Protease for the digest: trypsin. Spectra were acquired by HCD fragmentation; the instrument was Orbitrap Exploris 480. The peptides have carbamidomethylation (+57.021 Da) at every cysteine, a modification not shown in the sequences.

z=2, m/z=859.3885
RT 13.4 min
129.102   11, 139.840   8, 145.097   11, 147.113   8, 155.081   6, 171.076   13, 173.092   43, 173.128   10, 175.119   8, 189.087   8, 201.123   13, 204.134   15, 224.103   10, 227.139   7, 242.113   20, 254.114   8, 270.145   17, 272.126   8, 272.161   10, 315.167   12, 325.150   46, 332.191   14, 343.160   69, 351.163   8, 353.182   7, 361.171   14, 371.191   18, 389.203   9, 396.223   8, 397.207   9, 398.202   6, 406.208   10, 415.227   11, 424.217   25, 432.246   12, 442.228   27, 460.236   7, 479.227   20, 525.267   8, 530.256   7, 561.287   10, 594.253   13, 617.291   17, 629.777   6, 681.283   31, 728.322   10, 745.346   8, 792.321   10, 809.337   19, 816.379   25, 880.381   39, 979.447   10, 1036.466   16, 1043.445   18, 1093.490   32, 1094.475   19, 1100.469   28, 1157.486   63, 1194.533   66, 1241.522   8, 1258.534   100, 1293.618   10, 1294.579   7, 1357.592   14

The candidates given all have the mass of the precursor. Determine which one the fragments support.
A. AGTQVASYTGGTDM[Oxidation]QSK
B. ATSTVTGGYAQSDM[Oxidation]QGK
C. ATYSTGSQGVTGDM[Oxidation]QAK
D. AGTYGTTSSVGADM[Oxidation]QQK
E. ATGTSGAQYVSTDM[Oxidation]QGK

B, peptide ATSTVTGGYAQSDM[Oxidation]QGK. In terms of matched b and y ions, the counts are 1 for A, 18 for B, 3 for C, 2 for D and 6 for E.

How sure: 99%
Labelled peaks: 129.10 -> y1-18; 145.10 -> a2; 147.11 -> y1; 155.08 -> b2-18; 171.08 -> int(TS-18); 173.09 -> b2; 173.13 -> int(TV-28); 189.09 -> int(TS); 201.12 -> int(TV); 204.13 -> y2; 242.11 -> b3-18; 315.17 -> y3-17; 332.19 -> y3; 343.16 -> b4-18; 361.17 -> b4; 389.20 -> int(TSTV); 415.23 -> y4-64; 432.25 -> a5; 442.23 -> b5-18; 460.24 -> b5; 479.23 -> y4; 530.26 -> y5-64; 561.29 -> b6; 594.25 -> y5; 617.29 -> y6-64; 629.78 -> y12^2; 681.28 -> y6; 745.35 -> y7-64; 792.32 -> y7-17; 809.34 -> y7; 816.38 -> y8-64; 880.38 -> y8; 979.45 -> y9-64; 1036.47 -> y10-64; 1043.45 -> y9; 1093.49 -> y11-64; 1100.47 -> y10; 1157.49 -> y11; 1194.53 -> y12-64; 1241.52 -> y12-17; 1258.53 -> y12; 1357.59 -> y13